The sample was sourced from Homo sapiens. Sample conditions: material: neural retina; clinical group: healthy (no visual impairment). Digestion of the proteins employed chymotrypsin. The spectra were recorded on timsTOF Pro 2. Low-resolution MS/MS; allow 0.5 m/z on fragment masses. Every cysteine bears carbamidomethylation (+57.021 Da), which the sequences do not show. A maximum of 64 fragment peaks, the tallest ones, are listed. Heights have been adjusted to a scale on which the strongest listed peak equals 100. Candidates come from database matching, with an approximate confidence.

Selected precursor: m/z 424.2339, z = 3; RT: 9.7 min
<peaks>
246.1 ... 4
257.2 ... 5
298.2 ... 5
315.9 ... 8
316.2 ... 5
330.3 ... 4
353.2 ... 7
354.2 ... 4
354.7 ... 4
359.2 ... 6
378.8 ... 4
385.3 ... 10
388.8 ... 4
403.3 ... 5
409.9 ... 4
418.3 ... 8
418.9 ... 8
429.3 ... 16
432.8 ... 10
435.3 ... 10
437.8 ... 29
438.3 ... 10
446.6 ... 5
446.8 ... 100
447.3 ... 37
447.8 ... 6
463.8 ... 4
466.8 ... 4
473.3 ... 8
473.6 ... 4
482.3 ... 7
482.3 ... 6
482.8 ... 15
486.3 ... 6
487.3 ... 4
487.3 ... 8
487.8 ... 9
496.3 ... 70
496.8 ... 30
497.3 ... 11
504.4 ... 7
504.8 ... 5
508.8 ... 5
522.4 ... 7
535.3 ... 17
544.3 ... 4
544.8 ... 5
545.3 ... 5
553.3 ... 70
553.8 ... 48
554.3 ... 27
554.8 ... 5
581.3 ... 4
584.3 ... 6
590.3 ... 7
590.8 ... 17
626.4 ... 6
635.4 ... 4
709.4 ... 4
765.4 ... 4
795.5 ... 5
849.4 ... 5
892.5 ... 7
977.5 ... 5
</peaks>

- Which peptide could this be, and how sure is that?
  KKKHPDASVNF (99%)

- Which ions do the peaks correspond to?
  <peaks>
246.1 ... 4 ?
257.2 ... 5 b2
298.2 ... 5 ?
315.9 ... 8 ?
316.2 ... 5 ?
330.3 ... 4 ?
353.2 ... 7 ?
354.2 ... 4 ?
354.7 ... 4 ?
359.2 ... 6 ?
378.8 ... 4 ?
385.3 ... 10 b3
388.8 ... 4 ?
403.3 ... 5 b7(2+)
409.9 ... 4 ?
418.3 ... 8 ?
418.9 ... 8 ?
429.3 ... 16 ?
432.8 ... 10 ?
435.3 ... 10 ?
437.8 ... 29 b8-H2O(2+)
438.3 ... 10 ?
446.6 ... 5 ?
446.8 ... 100 b8(2+)
447.3 ... 37 ?
447.8 ... 6 ?
463.8 ... 4 ?
466.8 ... 4 ?
473.3 ... 8 ?
473.6 ... 4 ?
482.3 ... 7 ?
482.3 ... 6 ?
482.8 ... 15 ?
486.3 ... 6 ?
487.3 ... 4 ?
487.3 ... 8 ?
487.8 ... 9 ?
496.3 ... 70 b9(2+)
496.8 ... 30 ?
497.3 ... 11 ?
504.4 ... 7 b4-H2O
504.8 ... 5 ?
508.8 ... 5 ?
522.4 ... 7 b4
535.3 ... 17 ?
544.3 ... 4 ?
544.8 ... 5 ?
545.3 ... 5 ?
553.3 ... 70 b10(2+)
553.8 ... 48 ?
554.3 ... 27 ?
554.8 ... 5 ?
581.3 ... 4 ?
584.3 ... 6 ?
590.3 ... 7 ?
590.8 ... 17 ?
626.4 ... 6 ?
635.4 ... 4 ?
709.4 ... 4 ?
765.4 ... 4 ?
795.5 ... 5 ?
849.4 ... 5 ?
892.5 ... 7 b8
977.5 ... 5 ?
</peaks>

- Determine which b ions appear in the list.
  b2, b3, b4, b7, b8, b9 and b10.